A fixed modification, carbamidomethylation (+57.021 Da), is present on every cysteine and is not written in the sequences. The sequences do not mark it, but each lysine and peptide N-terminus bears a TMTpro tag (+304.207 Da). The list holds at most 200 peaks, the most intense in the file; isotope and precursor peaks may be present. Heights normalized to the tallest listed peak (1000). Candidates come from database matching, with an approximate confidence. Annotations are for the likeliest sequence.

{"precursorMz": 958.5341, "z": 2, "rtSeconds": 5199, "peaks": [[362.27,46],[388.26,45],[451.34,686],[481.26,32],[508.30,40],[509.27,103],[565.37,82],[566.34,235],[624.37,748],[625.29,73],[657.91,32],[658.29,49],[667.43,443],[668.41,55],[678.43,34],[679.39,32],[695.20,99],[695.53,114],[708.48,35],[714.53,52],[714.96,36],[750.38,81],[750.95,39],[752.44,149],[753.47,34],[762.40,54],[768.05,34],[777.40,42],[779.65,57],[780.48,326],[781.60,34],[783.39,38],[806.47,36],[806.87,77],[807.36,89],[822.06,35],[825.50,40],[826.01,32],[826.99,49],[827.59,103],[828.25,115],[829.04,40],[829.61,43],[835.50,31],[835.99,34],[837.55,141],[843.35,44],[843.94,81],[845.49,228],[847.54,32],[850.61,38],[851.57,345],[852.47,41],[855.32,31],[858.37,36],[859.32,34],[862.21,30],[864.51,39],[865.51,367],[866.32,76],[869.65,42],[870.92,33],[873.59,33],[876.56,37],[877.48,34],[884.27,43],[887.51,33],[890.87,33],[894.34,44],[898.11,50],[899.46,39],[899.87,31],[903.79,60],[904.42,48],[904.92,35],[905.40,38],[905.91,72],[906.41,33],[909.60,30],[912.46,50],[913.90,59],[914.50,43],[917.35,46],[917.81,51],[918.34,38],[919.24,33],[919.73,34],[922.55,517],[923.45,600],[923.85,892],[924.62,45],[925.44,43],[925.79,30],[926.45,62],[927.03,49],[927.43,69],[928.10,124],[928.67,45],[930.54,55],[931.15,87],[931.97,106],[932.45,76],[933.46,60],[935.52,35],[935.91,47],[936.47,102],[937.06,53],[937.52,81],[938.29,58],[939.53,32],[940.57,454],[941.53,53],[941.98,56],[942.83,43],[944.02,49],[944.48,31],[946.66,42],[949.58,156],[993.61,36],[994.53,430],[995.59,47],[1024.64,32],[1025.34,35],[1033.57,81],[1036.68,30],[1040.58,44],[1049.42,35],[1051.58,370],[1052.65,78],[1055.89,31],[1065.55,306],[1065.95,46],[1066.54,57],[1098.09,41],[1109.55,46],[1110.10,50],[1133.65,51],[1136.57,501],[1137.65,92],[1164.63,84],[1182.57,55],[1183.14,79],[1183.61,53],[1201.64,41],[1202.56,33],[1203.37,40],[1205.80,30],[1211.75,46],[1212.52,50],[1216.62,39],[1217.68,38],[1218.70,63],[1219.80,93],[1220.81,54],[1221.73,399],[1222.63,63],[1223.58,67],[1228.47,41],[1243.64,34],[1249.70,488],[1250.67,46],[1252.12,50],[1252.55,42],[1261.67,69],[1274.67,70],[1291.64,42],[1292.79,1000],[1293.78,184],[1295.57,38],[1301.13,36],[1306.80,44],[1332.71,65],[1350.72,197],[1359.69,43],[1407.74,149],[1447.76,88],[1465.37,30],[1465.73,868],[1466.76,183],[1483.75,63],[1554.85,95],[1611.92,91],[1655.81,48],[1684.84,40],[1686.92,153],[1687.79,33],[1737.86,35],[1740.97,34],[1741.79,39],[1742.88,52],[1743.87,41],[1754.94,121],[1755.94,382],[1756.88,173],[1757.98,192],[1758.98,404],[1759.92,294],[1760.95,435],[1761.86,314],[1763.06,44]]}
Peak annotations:
451.34 y1
566.34 y2
667.43 y3
780.48 y4
851.57 y5
922.55 y6
1051.58 y7
1164.63 y8
1221.73 y9
1292.79 y10
1407.74 y11
1554.85 y12
362.27 b1
509.27 b2
624.37 b3
752.44 b5
865.51 b6
994.53 b7
1065.55 b8
1136.57 b9
1249.70 b10
1350.72 b11
1465.73 b12
1033.57 y7-H2O
847.54 b6-H2O
1332.71 b11-H2O
1447.76 b12-H2O
695.53 y11-H2O 2+ or b4
949.58 precursor-H2O 2+
625.29 b3 isotope
668.41 y3 isotope
753.47 b5 isotope
781.60 y4 isotope
852.47 y5 isotope
866.32 b6 isotope
995.59 b7 isotope
1052.65 y7 isotope
1137.65 b9 isotope
1222.63 y9 isotope
1250.67 b10 isotope
1293.78 y10 isotope
1466.76 b12 isotope
Candidates:
#1 GFDAGIEAALTDK (99%)
Modifications: only the fixed ones
Intensity explained: 47%
Bonds covered: 12 of 12
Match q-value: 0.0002
Source protein: Xaa-Pro aminopeptidase (KY5_3975, A0A291QC02)
Residues: 187-199
Taxon: Streptomyces formicae
Measured neutral mass: 1915.054 Da

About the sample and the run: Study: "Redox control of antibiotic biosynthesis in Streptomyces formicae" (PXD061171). The origin of the sample is Streptomyces formicae. The sample: material: whole-cell biomass; medium: SFM agar; time: 5 days growth. Proteins were cut into peptides with trypsin. The mass spectrometer used was Orbitrap Eclipse, with CID as the fragmentation method. Fragment tolerance: 0.5 m/z.